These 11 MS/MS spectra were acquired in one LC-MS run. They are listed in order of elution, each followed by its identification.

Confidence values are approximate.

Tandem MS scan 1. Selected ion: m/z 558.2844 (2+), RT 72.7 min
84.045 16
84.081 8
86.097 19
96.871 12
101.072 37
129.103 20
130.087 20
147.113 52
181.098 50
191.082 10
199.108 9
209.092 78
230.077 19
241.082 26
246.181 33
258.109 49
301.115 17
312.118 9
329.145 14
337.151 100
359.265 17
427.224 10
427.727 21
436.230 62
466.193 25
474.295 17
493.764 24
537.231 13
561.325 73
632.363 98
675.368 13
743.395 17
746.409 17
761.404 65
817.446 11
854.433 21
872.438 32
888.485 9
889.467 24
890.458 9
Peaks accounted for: imm(E-H2O) 84.045; imm(K-NH3) 84.081; imm(L/I) 86.097; imm(Q) 101.072; y1-H2O 129.103; y1-NH3 130.087; y1 147.113; a2 199.108; b2-H2O 209.092; y2 246.181; internal QE 258.109; internal QEA 329.145; b3-H2O 337.151; y3 359.265; y8-H2O++ 436.230; b4-H2O 466.193; y4 474.295; y9++ 493.764; b5-H2O 537.231; y5 561.325; y6 632.363; y7-H2O 743.395; y7 761.404; y8-NH3 872.438; y8 889.467
Sequence: EPQEASDIVK (99%)
Precursor error: +3.2 ppm | Explained intensity: 78% | Bond coverage: 9 of 9 | Stretches of unproven order: none

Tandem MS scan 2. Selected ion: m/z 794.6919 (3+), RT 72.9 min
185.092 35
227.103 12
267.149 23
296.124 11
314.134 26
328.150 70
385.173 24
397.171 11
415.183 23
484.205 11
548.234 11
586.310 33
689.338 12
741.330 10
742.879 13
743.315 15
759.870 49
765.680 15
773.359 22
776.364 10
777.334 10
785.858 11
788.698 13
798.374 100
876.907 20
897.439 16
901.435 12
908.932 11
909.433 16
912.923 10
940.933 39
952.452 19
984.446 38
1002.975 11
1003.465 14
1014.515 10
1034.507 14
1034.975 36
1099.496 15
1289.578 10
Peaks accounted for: b2 185.092; internal PE 227.103; b3-H2O 296.124; b3 314.134; internal PET 328.150; b4-H2O 397.171; b4 415.183; b5-H2O 484.205; b15++ 743.315; y14++ 759.870; y22+++ 765.680; prec-CH4SO+++ 773.359; prec-H2O+++ 788.698; y7 798.374; y16++ 876.907; y8 897.439; y18-CH4SO++ 908.932; y18-CH4SO++ 13C 909.433; y18++ 940.933; y19-CH4SO++ 952.452; y19++ 984.446; y20-CH4SO++ 1002.975; y9 1034.507; y20++ 1034.975; y21++ 1099.496
Sequence: SPETSGASM(+15.99)PQSTAHVPDGEQPR (90%)
Precursor error: -0.6 ppm | Explained intensity: 75% | Bond coverage: 10 of 22 | Stretches of unproven order: G6-A7, S8-M9, P10-A14, P17-R23

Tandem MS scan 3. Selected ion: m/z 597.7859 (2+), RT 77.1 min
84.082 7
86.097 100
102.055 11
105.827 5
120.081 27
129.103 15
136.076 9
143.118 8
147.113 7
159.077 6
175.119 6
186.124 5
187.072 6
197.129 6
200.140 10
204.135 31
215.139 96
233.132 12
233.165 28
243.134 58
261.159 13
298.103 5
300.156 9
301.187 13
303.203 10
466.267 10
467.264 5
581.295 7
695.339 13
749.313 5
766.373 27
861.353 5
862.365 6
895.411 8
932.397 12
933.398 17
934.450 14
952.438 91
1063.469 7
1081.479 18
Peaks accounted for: imm(K-NH3) 84.082; imm(L/I) 86.097; imm(E) 102.055; y1-H2O 129.103; imm(Y) 136.076; y1 147.113; internal EG-CO 159.077; y2-H2O 186.124; internal EG 187.072; y2 204.135; a2 215.139; b2 243.134; b3 300.156; y3 303.203; y4 466.267; y5 581.295; y6 695.339; y7 766.373; y8 895.411; y9 952.438; y10-H2O 1063.469; y10 1081.479
Sequence: LEGEANDYVGK (99%)
Precursor error: +0.7 ppm | Explained intensity: 74% | Bond coverage: 10 of 10 | Stretches of unproven order: none

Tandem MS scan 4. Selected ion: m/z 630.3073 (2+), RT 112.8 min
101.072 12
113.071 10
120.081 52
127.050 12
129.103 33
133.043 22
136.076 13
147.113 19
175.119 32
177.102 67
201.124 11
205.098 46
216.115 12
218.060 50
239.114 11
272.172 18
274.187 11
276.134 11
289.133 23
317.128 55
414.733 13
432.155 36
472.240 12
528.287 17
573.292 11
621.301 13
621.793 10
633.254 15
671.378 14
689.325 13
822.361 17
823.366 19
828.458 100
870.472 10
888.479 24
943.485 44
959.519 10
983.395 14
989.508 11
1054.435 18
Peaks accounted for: imm(Q) 101.072; a1 133.043; y1 175.119; b2 218.060; y2 274.187; a3 289.133; b3 317.128; y7++ 414.733; b4 432.155; prec-H2O++ 621.301; prec-NH3++ 621.793; y7 828.458; y8 943.485
Sequence: C(+57.02)GVDPSQLEVR (99%)
Precursor error: +2.0 ppm | Explained intensity: 45% | Bond coverage: 5 of 10 | Stretches of unproven order: C1-G2, P5-E9

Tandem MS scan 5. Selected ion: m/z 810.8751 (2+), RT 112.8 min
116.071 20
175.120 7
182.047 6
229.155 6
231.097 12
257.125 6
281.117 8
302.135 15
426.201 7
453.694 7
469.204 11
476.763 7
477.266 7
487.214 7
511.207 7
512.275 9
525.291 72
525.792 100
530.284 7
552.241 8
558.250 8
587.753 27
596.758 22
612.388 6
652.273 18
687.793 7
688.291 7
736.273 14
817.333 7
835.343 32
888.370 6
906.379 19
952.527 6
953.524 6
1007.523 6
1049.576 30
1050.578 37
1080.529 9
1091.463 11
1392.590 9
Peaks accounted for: y1 116.071; y2 229.155; internal AGQ 257.125; internal TEA 302.135; y5-H2O 512.275; y5 530.284; b7 736.273; b8-H2O 817.333; b8 835.343; b9-H2O 888.370; b9 906.379; b11 1091.463; b14 1392.590
Sequence: TAC(+57.02)QM(+15.99)GAVAGQTEAIP (90%)
Precursor error: +4.5 ppm | Explained intensity: 26% | Bond coverage: 6 of 15 | Stretches of unproven order: T1-A7, G10-Q11, T12-A14

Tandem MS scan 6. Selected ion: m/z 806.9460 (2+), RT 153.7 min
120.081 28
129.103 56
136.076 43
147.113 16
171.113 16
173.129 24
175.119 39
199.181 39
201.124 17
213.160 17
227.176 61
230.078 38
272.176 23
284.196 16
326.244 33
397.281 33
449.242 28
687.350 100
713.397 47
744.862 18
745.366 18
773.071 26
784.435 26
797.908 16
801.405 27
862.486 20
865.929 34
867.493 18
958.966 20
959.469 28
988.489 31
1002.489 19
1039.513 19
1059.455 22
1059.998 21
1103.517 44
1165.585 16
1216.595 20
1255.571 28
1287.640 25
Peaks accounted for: y1 175.119; a2 199.181; b2 227.176; internal IVA 284.196; b3 326.244; b4 397.281; y6 713.397; y7 784.435; y9 988.489; y10-CH4SO 1039.513; y10 1103.517; y11 1216.595; y12 1287.640
Sequence: IIVALDGM(+15.99)APEQALR (90%)
Precursor error: +7.4 ppm | Explained intensity: 37% | Bond coverage: 8 of 14 | Stretches of unproven order: G7-M8, P10-L14

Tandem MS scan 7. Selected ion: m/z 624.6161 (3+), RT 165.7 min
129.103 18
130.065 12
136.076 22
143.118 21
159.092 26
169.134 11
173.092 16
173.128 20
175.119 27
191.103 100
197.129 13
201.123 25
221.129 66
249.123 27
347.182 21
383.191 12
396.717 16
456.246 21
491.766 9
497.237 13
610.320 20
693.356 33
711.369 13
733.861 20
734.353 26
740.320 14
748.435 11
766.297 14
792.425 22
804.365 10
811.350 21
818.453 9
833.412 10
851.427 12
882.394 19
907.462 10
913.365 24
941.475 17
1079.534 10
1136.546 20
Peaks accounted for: imm(Y) 136.076; imm(W) 159.092; y1 175.119; b2-CH4SO 197.129; y6 740.320; b7 804.365; y7 811.350; y8 882.394
Sequence: LM(+15.99)APLM(+15.99)DWAADTYGER (90%)
Precursor error: +1.9 ppm | Explained intensity: 18% | Bond coverage: 5 of 15 | Stretches of unproven order: L1-D7, D11-E15

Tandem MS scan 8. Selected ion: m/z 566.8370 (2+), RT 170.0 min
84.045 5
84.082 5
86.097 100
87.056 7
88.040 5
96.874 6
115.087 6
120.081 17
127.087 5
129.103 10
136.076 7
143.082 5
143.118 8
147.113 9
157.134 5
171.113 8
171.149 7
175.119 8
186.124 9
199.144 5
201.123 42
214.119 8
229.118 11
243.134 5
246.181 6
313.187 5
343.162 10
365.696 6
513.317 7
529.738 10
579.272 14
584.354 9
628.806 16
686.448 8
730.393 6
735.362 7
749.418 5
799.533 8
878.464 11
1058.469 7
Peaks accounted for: imm(E-H2O) 84.045; imm(K-NH3) 84.082; imm(L/I) 86.097; y1-H2O 129.103; y1 147.113; y6 686.448; y7 799.533
Sequence: VSM(+15.99)ILELALK (90%)
Precursor error: +1.9 ppm | Explained intensity: 33% | Bond coverage: 3 of 9 | Stretches of unproven order: V1-M3, L5-L9

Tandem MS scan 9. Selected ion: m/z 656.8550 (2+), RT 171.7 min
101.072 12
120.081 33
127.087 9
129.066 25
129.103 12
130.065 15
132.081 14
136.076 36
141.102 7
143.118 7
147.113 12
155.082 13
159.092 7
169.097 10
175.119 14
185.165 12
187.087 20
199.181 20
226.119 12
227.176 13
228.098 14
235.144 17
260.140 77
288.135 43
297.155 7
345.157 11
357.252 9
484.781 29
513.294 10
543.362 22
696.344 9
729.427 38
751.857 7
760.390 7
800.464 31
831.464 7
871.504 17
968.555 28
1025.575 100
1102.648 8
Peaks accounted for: internal GP-CO 127.087; internal PA-CO 141.102; internal GP 155.082; imm(W) 159.092; internal PA 169.097; y1 175.119; internal LL-CO 199.181; internal GPA 226.119; internal LL 227.176; a2 260.140; b2 288.135; internal GPAA 297.155; b3 345.157; y10++ 484.781; y11++ 513.294; y5 543.362; y7 729.427; y8 800.464; y9 871.504; y10 968.555; y11 1025.575
Sequence: TWGPAAADALLAR (99%)
Precursor error: +1.5 ppm | Explained intensity: 65% | Bond coverage: 7 of 12 | Stretches of unproven order: T1-W2, A7-D8, A9-A12

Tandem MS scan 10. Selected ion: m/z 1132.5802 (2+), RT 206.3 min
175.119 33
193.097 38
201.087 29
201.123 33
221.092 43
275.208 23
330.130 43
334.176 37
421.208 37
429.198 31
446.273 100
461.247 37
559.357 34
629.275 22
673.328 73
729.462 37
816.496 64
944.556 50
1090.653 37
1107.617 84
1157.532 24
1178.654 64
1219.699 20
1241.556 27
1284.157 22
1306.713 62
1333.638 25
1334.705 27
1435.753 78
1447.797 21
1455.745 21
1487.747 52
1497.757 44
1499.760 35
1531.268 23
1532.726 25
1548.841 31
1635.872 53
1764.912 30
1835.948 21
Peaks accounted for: y1 175.119; b2 201.087; internal SL 201.123; b3 330.130; b4 429.198; y4 446.273; y5 559.357; b6 629.275; y7 729.462; y8 816.496; y9 944.556; y10 1107.617; b11 1157.532; y11 1178.654; y12 1306.713; y13 1435.753; y14 1548.841; y15 1635.872; y16 1764.912; y17 1835.948
Sequence: AEEVAESLEQAYQSGLIGTIR (99%)
Precursor error: +5.6 ppm | Explained intensity: 58% | Bond coverage: 16 of 20 | Stretches of unproven order: A1-E2, G15-L16, G18-I20

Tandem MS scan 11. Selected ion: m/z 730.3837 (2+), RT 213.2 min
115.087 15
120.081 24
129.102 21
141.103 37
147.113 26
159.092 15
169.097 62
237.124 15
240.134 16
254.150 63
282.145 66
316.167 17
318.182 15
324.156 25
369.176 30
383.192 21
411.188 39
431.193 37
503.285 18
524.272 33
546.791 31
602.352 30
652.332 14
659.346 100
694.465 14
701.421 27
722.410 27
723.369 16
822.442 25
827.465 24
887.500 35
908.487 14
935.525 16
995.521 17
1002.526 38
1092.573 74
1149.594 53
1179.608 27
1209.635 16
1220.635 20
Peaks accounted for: a2 115.087; imm(F) 120.081; y1-H2O 129.102; y1 147.113; imm(W) 159.092; b3 240.134; internal PAF 316.167; internal PAFD 431.193; y4 503.285; y5 602.352; y11++ 659.346; y6 701.421; y7 887.500; y8 1002.526; y9 1149.594; y10 1220.635
Sequence: AAPAFDWVVDQLK (99%)
Precursor error: +1.5 ppm | Explained intensity: 41% | Bond coverage: 9 of 12 | Stretches of unproven order: D10-L12

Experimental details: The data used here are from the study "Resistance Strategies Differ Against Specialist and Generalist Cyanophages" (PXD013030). Sample details: organism: Synechococcus; treatment: cyanophage infection. Cleavage enzyme: trypsin. Spectra were acquired by HCD fragmentation; the instrument was Q Exactive.